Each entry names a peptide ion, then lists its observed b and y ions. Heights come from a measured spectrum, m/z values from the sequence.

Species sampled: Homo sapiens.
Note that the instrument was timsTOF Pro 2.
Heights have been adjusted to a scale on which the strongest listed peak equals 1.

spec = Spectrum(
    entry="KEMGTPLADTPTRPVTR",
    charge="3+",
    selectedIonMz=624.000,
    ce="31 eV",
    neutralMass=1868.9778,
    mass=np.array([389.185, 464.272, 472.288, 521.786, 557.304, 662.373, 741.407, 757.391, 797.917, 806.927, 828.428, 871.449, 927.537, 943.455]),
    h=np.array([0.41, 0.70, 0.35, 0.53, 1.00, 0.33, 0.34, 0.54, 0.47, 0.76, 0.38, 0.85, 0.26, 0.09]),
    ann=["b3", "y8++", "y4", "y9++", "y10++", "y12++", "y14++", "b7", "b15++", "y15++", "b8", "y16++", "y8", "b9"]
)

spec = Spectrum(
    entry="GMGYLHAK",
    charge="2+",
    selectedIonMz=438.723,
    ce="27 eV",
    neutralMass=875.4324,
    mass=np.array([355.209, 409.154, 468.293, 631.356, 688.378]),
    h=np.array([0.77, 0.40, 0.30, 0.31, 1.00]),
    ann=["y3", "b4", "y4", "y5", "y6"]
)

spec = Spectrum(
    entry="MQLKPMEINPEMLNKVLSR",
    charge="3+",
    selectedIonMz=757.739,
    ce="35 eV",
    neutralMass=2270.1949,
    mass=np.array([260.106, 373.190, 474.303, 480.787, 501.285, 545.308, 593.834, 602.398, 650.856, 656.325, 716.441, 721.846, 829.525, 885.966, 950.013, 960.566, 971.505, 1006.555, 1070.584, 1085.548, 1089.609, 1186.661, 1300.704, 1311.644]),
    h=np.array([0.34, 0.08, 0.28, 0.61, 0.48, 0.43, 0.62, 0.35, 0.59, 1.00, 0.30, 0.36, 0.38, 0.63, 0.48, 0.30, 0.07, 0.51, 0.34, 0.57, 0.26, 0.17, 0.22, 0.45]),
    ann=["b2", "b3", "y4", "y8++", "b4", "y9++", "y10++", "y5", "y11++", "b11++", "y6", "b12++", "y7", "y15++", "y16++", "y8", "b8", "y17++", "y18++", "b9", "y9", "y10", "y11", "b11"]
)

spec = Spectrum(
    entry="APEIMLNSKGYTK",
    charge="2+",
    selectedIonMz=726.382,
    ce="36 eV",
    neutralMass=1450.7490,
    mass=np.array([298.140, 655.348, 683.372, 797.415, 910.499, 1041.540, 1154.624, 1283.666]),
    h=np.array([0.14, 0.61, 0.99, 0.56, 0.75, 1.00, 0.68, 0.48]),
    ann=["b3", "b6", "y6", "y7", "y8", "y9", "y10", "y11"]
)

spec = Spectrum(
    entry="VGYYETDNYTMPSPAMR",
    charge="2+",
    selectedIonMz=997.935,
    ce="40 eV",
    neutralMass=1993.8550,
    mass=np.array([320.160, 474.249, 483.224, 612.266, 658.334, 713.314, 789.375, 828.341, 890.422, 942.384, 1053.486, 1105.447, 1167.529, 1206.495, 1282.555, 1337.535, 1383.603]),
    h=np.array([0.37, 0.53, 0.37, 0.37, 1.00, 0.54, 0.62, 0.19, 0.55, 0.30, 0.21, 0.17, 0.33, 0.29, 0.39, 0.36, 0.19]),
    ann=["b3", "y4", "b4", "b5", "y6", "b6", "y7", "b7", "y8", "b8", "y9", "b9", "y10", "b10", "y11", "b11", "y12"]
)

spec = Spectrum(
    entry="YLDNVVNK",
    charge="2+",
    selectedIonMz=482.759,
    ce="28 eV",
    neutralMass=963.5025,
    mass=np.array([277.155, 360.224, 392.182, 459.293, 506.225, 573.336, 605.293, 688.362, 801.446]),
    h=np.array([0.09, 0.34, 0.20, 0.17, 0.09, 0.15, 0.18, 1.00, 0.52]),
    ann=["b2", "y3", "b3", "y4", "b4", "y5", "b5", "y6", "y7"]
)

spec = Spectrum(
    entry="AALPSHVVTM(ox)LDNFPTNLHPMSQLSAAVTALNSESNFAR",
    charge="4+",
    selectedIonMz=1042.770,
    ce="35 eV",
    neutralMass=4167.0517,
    mass=np.array([507.267, 594.299, 723.342, 912.951, 924.417, 1037.501, 1308.654]),
    h=np.array([0.62, 0.38, 0.55, 1.00, 0.09, 0.12, 0.31]),
    ann=["y4", "y5", "y6", "b17++", "y8", "y9", "y12"]
)

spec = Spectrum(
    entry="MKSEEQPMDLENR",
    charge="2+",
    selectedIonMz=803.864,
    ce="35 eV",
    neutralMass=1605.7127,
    mass=np.array([260.143, 418.204, 531.289, 605.260, 733.319, 777.356, 874.409, 961.412, 1002.467, 1076.439, 1131.510, 1318.565, 1347.584]),
    h=np.array([1.00, 1.00, 0.11, 0.48, 0.35, 0.53, 0.58, 0.27, 0.11, 0.11, 0.77, 0.14, 0.30]),
    ann=["b2", "y3", "y4", "b5", "b6", "y6", "y7", "b8", "y8", "b9", "y9", "b11", "y11"]
)

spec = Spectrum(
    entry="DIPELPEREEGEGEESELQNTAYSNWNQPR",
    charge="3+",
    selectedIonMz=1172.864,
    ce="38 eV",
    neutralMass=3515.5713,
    mass=np.array([272.172, 1061.975, 1064.491, 1079.537, 1083.987, 1236.576, 1350.619, 1531.690]),
    h=np.array([0.61, 1.00, 0.67, 0.11, 0.56, 0.40, 0.28, 0.46]),
    ann=["y2", "y18++", "y8", "b9", "b19++", "y10", "y11", "y26++"]
)

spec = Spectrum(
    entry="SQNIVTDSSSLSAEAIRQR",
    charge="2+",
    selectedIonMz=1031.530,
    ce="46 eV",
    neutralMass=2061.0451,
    mass=np.array([330.141, 443.225, 542.293, 572.363, 643.400, 758.368, 1290.617]),
    h=np.array([0.53, 0.89, 0.27, 0.94, 1.00, 0.38, 0.54]),
    ann=["b3", "b4", "b5", "y4", "y5", "b7", "b13"]
)

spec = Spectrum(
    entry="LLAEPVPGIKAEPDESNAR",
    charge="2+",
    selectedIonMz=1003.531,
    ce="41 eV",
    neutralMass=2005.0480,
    mass=np.array([447.231, 576.274, 623.376, 788.353, 917.396, 988.433, 1089.667, 1116.528, 1383.686]),
    h=np.array([0.46, 1.00, 0.23, 0.46, 0.38, 0.66, 0.20, 0.98, 0.50]),
    ann=["y4", "y5", "b6", "y7", "y8", "y9", "b11", "y10", "y13"]
)